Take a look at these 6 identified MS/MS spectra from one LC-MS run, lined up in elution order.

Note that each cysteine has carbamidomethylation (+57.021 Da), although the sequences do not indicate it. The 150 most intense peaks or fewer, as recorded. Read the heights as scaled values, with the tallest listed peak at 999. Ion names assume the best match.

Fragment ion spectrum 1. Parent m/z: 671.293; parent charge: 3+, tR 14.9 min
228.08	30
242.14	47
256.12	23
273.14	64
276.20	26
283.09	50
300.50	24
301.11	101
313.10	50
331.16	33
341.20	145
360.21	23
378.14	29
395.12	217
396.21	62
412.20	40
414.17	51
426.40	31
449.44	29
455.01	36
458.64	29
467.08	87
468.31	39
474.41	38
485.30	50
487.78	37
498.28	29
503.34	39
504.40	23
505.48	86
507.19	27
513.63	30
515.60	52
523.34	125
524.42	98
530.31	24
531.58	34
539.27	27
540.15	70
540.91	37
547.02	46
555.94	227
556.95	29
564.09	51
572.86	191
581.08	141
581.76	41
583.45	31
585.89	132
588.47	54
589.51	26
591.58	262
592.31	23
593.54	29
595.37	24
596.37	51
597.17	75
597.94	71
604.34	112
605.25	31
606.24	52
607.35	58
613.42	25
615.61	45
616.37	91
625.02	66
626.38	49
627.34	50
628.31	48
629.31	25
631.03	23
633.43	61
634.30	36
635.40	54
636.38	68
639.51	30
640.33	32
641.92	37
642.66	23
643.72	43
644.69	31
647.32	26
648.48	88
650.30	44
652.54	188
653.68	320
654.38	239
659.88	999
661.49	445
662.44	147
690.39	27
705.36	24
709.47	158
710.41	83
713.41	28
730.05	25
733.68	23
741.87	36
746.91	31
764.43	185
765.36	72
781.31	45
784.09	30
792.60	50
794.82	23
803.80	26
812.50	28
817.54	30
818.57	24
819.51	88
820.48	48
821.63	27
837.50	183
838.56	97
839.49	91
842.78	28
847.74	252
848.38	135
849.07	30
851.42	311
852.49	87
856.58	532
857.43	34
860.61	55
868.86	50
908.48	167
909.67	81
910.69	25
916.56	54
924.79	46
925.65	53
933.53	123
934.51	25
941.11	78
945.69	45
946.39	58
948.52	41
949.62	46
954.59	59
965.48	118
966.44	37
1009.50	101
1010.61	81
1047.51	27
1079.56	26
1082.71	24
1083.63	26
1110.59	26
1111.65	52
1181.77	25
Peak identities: 276.20 -> y2+ +EK | 503.34 -> y4+ +NL | 604.34 -> y5+ +T | 764.43 -> y6+ +C | 851.42 -> y7+ +S | 965.48 -> y8+ +N | 1079.56 -> y9+ +N | 661.49 -> y11++ +EN | 856.58 -> y14++ +KTC | 301.11 -> b2+ +NW | 530.31 -> b4+ +KT | 690.39 -> b5+ +C | 819.51 -> b6+ +E | 1047.51 -> b8+ +NN | 273.14 -> a2+ | 933.53 -> b15++ or b7+ | 605.25 -> y5+ iso1 | 765.36 -> y6+ iso1 | 820.48 -> b6+ iso1 | 852.49 -> y7+ iso1 | 966.44 -> y8+ iso1
First choice: NWKTCENNNSCTNLEK
Confidence: near certain
Alternatives: none close

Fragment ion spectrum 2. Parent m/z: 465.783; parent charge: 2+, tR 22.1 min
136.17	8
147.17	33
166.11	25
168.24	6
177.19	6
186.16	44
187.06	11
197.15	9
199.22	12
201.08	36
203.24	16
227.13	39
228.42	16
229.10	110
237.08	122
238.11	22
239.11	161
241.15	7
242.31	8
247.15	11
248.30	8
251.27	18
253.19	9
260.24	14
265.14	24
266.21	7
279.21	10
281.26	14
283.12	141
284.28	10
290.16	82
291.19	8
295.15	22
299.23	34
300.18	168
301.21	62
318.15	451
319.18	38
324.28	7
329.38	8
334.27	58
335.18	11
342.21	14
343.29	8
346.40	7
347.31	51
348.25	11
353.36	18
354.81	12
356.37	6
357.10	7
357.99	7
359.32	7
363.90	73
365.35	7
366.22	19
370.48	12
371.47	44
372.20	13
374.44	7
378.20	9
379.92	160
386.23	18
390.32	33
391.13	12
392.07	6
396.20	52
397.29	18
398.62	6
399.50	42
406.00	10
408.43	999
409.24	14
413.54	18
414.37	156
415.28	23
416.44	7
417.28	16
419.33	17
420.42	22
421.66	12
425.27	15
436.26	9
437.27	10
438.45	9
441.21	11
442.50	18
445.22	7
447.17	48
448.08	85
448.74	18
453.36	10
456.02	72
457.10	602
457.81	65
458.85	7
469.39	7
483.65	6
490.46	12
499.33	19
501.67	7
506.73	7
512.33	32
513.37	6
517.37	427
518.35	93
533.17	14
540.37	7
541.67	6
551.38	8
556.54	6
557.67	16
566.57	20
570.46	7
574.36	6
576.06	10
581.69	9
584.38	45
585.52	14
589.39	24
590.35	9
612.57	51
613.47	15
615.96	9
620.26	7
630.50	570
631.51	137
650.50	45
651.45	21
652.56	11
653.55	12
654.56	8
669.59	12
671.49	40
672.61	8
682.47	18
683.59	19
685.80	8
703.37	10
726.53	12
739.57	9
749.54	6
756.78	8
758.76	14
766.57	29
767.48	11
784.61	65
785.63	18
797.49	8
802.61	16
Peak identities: 147.17 -> y1+ +K | 347.31 -> y3+ +SI | 517.37 -> y5+ +GL | 630.50 -> y6+ +I | 379.92 -> y7++ +K | 408.43 -> y8++ +G | 301.21 -> b3+ +DGK | 414.37 -> b4+ +I | 584.38 -> b6+ +GL | 671.49 -> b7+ +S | 784.61 -> b8+ +I | 612.57 -> y6-H2O+ | 283.12 -> b3-H2O+ | 396.20 -> b4-H2O+ | 766.57 -> b8-H2O+ | 457.10 -> precursor-H2O++ | 415.28 -> b4+ iso1 | 518.35 -> y5+ iso1 | 585.52 -> b6+ iso1 | 613.47 -> y6-H2O+ iso1 | 631.51 -> y6+ iso1 | 672.61 -> b7+ iso1 | 767.48 -> b8-H2O+ iso1 | 785.63 -> b8+ iso1
First choice: DGKIGLSIK
Confidence: near certain
Alternatives: none close

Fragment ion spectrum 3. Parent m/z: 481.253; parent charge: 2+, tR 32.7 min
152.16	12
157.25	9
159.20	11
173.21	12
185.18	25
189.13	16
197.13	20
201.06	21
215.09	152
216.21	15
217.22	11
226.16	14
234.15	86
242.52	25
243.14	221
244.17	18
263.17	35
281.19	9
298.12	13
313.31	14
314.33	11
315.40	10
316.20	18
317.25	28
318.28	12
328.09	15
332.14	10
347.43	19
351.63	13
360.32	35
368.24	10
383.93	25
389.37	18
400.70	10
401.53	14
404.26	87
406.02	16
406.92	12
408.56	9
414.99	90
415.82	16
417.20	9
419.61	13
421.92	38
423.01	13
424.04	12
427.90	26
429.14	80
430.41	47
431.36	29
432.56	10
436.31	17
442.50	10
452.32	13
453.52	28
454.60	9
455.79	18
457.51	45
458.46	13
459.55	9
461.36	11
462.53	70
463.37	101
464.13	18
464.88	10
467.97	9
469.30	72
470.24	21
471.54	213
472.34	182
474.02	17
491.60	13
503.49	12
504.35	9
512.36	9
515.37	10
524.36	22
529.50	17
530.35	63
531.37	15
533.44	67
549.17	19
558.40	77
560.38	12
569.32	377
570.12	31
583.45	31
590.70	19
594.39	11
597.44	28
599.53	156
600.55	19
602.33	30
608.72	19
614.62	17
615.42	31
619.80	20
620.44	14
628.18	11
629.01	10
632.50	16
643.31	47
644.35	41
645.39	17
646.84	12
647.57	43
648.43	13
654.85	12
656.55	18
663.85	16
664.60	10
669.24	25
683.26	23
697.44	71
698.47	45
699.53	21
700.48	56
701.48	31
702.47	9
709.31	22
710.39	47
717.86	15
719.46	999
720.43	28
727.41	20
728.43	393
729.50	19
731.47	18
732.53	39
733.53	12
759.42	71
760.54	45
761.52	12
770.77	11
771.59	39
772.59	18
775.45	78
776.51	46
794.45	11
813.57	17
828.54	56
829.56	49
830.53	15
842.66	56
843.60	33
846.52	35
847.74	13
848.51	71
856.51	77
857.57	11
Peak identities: 234.15 -> y2+ +KS | 404.26 -> y4+ +GI | 533.44 -> y5+ +E | 719.46 -> y6+ +W | 848.51 -> y7+ +E | 243.14 -> b2+ +LE | 429.14 -> b3+ +W | 558.40 -> b4+ +E | 615.42 -> b5+ +G | 728.43 -> b6+ +I | 856.51 -> b7+ +K | 710.39 -> b6-H2O+ | 215.09 -> a2+ | 530.35 -> a4+ | 828.54 -> a7+ | 720.43 -> y6+ iso1 | 729.50 -> b6+ iso1 | 857.57 -> b7+ iso1
First choice: LEWEGIKS
Confidence: near certain
Alternatives: none close

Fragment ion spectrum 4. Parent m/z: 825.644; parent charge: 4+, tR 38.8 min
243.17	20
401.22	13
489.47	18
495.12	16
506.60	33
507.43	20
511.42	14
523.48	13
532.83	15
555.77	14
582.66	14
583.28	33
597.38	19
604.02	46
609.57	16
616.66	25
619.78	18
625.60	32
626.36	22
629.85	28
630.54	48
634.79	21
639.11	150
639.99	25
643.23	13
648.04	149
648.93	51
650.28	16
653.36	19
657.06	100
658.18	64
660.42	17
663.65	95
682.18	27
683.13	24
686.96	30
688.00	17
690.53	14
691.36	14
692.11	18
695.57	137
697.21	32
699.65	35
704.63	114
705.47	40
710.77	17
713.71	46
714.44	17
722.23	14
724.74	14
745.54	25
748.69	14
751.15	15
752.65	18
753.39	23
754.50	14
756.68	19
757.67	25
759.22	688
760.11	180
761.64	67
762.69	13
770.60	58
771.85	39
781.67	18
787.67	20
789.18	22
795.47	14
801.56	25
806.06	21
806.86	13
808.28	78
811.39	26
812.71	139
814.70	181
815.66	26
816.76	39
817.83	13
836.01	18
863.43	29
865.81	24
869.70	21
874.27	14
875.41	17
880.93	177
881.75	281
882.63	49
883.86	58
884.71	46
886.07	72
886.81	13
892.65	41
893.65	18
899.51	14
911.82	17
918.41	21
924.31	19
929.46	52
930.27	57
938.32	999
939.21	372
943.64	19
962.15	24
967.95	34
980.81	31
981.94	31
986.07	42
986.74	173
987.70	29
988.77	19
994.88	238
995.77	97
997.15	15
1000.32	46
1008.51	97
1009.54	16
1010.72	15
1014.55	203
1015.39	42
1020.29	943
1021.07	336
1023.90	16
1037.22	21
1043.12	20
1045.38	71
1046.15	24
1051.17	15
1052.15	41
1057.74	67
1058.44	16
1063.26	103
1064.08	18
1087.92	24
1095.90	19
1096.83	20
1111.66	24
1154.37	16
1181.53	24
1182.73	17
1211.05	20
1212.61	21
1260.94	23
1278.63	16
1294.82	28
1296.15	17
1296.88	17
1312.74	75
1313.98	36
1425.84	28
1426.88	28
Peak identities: 745.54 -> y7+ | 759.22 -> y15++ | 880.93 -> y17++ +DE | 938.32 -> y18++ +N | 994.88 -> y19++ +I | 663.65 -> y19+++ | 1045.38 -> y20++ +T | 1020.29 -> y29+++ | 1063.26 -> y30+++ +E | 881.75 -> b8+ | 1312.74 -> b12+ | 657.06 -> b12++ | 1425.84 -> b13+ +I | 892.65 -> b16++ +NDE | 814.70 -> y16-H2O++ | 1294.82 -> b12-H2O+ | 648.04 -> b12-H2O++ | 704.63 -> b13-H2O++ | 882.63 -> b8+ iso1 | 1426.88 -> b13+ iso1
First choice: IETGMIHVNDTTINDEPNVAFGGEKQSGLGR
Confidence: very likely
Alternatives: none close

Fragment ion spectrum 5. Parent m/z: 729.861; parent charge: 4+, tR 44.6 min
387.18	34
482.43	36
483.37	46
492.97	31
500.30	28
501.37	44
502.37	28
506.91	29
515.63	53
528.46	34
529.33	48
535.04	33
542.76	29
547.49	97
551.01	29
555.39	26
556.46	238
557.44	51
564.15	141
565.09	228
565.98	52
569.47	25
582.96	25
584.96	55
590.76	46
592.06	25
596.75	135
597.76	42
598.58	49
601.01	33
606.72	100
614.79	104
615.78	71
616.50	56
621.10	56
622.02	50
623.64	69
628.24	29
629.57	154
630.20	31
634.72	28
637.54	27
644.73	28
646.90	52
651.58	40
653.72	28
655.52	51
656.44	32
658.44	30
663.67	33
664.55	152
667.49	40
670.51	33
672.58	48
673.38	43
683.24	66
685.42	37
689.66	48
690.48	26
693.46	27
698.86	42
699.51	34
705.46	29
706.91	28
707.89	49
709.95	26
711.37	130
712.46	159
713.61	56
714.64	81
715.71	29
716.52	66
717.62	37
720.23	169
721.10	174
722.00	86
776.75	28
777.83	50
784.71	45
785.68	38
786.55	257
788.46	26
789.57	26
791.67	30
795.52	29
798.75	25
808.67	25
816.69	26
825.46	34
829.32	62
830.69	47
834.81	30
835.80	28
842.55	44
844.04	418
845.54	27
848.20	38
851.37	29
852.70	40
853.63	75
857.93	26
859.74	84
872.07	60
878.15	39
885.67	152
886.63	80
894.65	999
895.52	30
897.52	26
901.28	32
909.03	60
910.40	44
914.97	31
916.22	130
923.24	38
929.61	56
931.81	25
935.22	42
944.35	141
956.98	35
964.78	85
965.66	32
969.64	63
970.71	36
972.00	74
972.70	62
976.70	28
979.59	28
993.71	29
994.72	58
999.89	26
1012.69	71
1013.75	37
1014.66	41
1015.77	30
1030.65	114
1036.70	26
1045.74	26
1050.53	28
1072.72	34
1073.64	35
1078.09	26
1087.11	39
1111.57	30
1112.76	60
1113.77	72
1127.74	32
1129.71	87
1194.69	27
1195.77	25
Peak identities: 614.79 -> y10++ | 844.04 -> y14++ | 894.65 -> y15++ +T | 596.75 -> y15+++ | 944.35 -> y16++ +V | 859.74 -> y22+++ | 916.22 -> y24+++ +GI | 1129.71 -> b11+ | 885.67 -> y15-H2O++ | 664.55 -> y11++ or b13-H2O++ | 786.55 -> y13++ or b15-H2O++ | 1030.65 -> b19++ or b10+
First choice: GLGIEKDDTTVTDEDVQNELKALQER
Confidence: near certain
Alternatives: none close

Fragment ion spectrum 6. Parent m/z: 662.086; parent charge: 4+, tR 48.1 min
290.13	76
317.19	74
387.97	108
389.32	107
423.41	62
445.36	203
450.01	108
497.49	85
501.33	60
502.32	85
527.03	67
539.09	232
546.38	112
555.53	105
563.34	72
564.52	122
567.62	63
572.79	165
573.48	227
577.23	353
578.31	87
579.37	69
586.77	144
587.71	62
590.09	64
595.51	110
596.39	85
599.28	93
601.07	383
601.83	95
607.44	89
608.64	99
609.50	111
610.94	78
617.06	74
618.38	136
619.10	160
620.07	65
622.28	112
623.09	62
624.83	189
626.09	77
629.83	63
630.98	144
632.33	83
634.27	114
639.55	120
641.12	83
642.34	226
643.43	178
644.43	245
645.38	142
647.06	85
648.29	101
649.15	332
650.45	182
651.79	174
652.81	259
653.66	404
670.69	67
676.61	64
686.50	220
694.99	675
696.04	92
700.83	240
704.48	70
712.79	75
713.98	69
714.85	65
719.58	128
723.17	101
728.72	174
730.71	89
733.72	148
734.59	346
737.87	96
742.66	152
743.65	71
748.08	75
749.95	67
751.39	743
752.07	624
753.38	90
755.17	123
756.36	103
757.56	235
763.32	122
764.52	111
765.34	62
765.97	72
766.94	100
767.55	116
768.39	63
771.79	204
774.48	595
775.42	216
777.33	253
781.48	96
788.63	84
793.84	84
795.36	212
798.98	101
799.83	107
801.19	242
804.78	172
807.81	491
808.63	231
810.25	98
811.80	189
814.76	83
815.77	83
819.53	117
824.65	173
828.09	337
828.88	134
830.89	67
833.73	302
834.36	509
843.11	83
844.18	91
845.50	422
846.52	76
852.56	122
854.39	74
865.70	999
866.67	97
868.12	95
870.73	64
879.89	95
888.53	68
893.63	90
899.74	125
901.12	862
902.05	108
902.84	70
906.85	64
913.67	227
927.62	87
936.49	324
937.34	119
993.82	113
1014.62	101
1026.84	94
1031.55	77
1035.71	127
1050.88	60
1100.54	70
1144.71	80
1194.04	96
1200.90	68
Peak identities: 317.19 -> y3+ +AVK | 445.36 -> y5+ +GA | 546.38 -> y6+ +T | 774.48 -> y8+ +NN | 845.50 -> y9+ +A | 1031.55 -> y11+ +DA | 1144.71 -> y12+ +L | 572.79 -> y12++ | 843.11 -> y17++ | 694.99 -> b12++ | 807.81 -> b14++ +IL | 865.70 -> b15++ +D | 901.12 -> b16++ +A | 601.07 -> b16+++ | 936.49 -> b17++ +A | 734.59 -> b20+++ +NNT | 775.42 -> y8+ iso1 | 846.52 -> y9+ iso1
First choice: GEKTMEERLANEILDAANNTGAAVK
Confidence: near certain
Alternatives: none close

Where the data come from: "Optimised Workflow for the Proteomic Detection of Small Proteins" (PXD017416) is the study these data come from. The analysed material came from Bacillus subtilis subsp. subtilis str. 168. Recorded for this sample: strain: 168 trp+; material: cells (intracellular proteins); extract: Arg-C digest; method: LTQ Orbitrap Elite, CID. MS/MS fragmentation: CID. Fragment m/z values are accurate only to about 0.5.